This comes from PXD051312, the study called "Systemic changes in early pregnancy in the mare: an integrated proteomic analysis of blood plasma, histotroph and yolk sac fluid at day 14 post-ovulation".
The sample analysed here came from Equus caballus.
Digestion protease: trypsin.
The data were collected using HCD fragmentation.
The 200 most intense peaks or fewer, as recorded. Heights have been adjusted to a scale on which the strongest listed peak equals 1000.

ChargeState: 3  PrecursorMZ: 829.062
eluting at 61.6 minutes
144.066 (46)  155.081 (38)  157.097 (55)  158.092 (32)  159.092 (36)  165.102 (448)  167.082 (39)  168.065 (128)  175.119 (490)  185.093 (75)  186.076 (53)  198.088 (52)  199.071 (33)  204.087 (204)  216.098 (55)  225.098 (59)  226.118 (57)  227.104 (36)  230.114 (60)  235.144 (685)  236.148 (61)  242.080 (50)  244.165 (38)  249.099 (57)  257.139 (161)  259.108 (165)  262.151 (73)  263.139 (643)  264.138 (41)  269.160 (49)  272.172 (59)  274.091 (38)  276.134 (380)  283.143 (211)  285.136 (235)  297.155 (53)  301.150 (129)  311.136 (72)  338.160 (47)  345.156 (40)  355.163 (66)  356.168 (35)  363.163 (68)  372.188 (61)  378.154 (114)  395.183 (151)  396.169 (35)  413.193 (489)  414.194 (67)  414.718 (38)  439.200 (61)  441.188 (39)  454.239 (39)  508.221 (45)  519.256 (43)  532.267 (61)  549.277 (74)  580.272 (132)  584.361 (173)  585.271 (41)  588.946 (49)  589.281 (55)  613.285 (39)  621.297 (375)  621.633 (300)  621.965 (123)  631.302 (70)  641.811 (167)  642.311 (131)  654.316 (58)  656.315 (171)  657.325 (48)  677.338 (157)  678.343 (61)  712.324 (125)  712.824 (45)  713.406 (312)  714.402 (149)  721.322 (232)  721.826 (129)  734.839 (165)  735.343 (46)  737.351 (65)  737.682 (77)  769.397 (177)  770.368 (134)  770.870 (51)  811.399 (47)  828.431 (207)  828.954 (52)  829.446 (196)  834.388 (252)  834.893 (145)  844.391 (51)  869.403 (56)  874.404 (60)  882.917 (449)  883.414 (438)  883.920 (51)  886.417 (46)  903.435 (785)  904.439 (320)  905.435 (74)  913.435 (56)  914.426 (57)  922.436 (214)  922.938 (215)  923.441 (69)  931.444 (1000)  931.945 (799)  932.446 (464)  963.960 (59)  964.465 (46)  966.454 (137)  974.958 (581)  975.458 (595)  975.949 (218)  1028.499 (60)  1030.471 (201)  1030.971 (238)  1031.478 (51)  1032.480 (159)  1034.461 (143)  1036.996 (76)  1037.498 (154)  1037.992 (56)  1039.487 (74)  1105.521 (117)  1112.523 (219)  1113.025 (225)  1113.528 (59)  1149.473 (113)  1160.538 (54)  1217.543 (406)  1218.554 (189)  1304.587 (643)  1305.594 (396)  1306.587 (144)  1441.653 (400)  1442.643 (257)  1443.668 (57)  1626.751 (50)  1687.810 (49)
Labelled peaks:
| m/z | ion |
|---|---|
| 158.092 | y1-NH3 |
| 159.092 | imm(W) |
| 175.119 | y1 |
| 225.098 | HS internal |
| 227.104 | EP internal |
| 230.114 | TQ internal |
| 257.139 | HF-CO internal |
| 259.108 | b2-NH3 |
| 262.151 | y2 |
| 276.134 | b2 |
| 283.143 | ATQ-H2O internal |
| 285.136 | HF internal |
| 301.150 | ATQ internal |
| 355.163 | QEP internal |
| 356.168 | QEP internal M+1 |
| 372.188 | ATQA internal |
| 395.183 | b3-H2O |
| 396.169 | b3-NH3 |
| 413.193 | b3 |
| 414.194 | b3 M+1 |
| 508.221 | y8-NH3^2 |
| 549.277 | y4 |
| 613.285 | b5-H2O |
| 631.302 | b5 |
| 654.316 | b12-H2O^2 |
| 677.338 | y5 |
| 678.343 | y5 M+1 |
| 712.324 | y12-H2O^2 |
| 712.824 | y12-H2O^2 M+1 |
| 721.322 | y12^2 |
| 721.826 | y12^2 M+1 |
| 737.351 | y19^3 |
| 737.682 | y19^3 M+1 |
| 886.417 | y7-NH3 |
| 903.435 | y7 |
| 904.439 | y7 M+1 |
| 905.435 | y7 M+2 |
| 913.435 | b8-H2O |
| 914.426 | b8-NH3 |
| 931.444 | b8 |
| 932.446 | b8 M+1 |
| 1028.499 | y18-NH3^2 |
| 1032.480 | y8 |
| 1036.996 | y18^2 |
| 1037.498 | y18^2 M+1 |
| 1037.992 | y18^2 M+2 |
| 1105.521 | y19^2 |
| 1112.523 | b19^2 |
| 1113.025 | b19^2 M+1 |
| 1113.528 | b19^2 M+2 |
| 1160.538 | y9 |
| 1217.543 | y10 |
| 1218.554 | y10 M+1 |
| 1304.587 | y11 |
| 1305.594 | y11 M+1 |
| 1306.587 | y11 M+2 |
| 1441.653 | y12 |
Sequence: FQHFATQAIHSGQEPEQWTSR
Match probability: 99%
Other candidates: nothing close
Modifications: none
Formula: C110H157N33O34
Residues whose order the peaks leave open: F1-Q2, F4-A5, T6-A8, P15-E16, W18-T19